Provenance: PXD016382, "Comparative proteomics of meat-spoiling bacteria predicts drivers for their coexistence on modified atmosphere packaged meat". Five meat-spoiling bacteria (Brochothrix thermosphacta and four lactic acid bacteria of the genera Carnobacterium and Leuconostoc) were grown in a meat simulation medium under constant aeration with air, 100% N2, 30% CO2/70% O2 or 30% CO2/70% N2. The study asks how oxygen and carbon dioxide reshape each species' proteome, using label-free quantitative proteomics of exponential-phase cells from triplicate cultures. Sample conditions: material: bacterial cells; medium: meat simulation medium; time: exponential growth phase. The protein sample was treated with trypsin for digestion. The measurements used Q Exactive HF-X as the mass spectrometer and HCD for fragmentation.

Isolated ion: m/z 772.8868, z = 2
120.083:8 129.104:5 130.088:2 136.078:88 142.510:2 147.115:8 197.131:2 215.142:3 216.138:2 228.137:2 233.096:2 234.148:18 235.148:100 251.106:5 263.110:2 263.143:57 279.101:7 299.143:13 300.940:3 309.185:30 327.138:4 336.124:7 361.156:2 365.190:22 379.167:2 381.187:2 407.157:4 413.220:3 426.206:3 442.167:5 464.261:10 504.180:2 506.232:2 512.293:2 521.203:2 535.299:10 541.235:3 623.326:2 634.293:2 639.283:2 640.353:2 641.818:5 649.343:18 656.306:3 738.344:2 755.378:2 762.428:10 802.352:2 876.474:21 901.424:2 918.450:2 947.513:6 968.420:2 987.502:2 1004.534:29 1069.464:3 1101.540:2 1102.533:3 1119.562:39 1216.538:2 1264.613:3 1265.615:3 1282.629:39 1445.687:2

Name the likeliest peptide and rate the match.
VYYDGANLNAVMSK
Estimated probability: 0.99

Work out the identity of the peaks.
235.148 → a2
136.078 → imm. Y
263.143 → b2
1282.629 → y12
1119.562 → y11
1004.534 → y10
365.190 → y3
876.474 → y8
649.343 → y6
234.148 → y2
299.143 → internal YY-CO
762.428 → y7
464.261 → y4
535.299 → y5
147.115 → y1
279.101 → internal YD
336.124 → internal YDG
947.513 → y9
442.167 → internal YYD
641.818 → y12^2
129.104 → y1-H2O
251.106 → internal YD-CO
327.138 → internal YY
1102.533 → y11-NH3
1265.615 → y12-H2O 13C
426.206 → b3
541.235 → b4
413.220 → internal ANLN
1264.613 → y12-H2O
130.088 → y1-NH3
1445.687 → y13
216.138 → y2-H2O
987.502 → y10-NH3
228.137 → internal NL

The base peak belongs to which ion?
m/z 235.148 = a2; the first 2 residues (VY), charge 1+, minus CO.

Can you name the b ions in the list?
b2, b3 and b4.

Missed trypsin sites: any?
No, none.